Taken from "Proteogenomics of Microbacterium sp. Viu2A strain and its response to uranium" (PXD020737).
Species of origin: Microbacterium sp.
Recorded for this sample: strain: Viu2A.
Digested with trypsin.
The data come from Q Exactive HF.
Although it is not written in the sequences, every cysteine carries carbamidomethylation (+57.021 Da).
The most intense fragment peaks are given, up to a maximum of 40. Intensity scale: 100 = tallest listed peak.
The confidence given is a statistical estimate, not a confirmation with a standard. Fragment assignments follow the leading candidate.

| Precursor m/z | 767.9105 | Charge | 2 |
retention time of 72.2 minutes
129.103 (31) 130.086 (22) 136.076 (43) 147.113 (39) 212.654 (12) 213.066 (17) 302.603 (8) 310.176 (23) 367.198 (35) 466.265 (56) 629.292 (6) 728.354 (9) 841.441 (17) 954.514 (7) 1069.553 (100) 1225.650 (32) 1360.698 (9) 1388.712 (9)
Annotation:
147.113 → y1 +K
310.176 → y2 +Y
367.198 → y3 +G
466.265 → y4 +V
629.292 → b5
728.354 → b6 +V
841.441 → b7 +L
954.514 → b8 +L
1069.553 → b9 +D
1225.650 → b11 +VG
1388.712 → b12 +Y
129.103 → y1-H2O
130.086 → y1-NH3
136.076 → imm Y
Candidate peptides:
- IDRDEVLLDVGYK - 99%
Modified residues: none
Molecular formula: C68H111N17O23
Theoretical neutral mass: 1533.8039 Da
Mass error: +1.7 ppm
Bond coverage: 8 of 12
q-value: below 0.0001
Measured neutral mass: 1533.806 Da
Residues the ladder does not order: I1-E5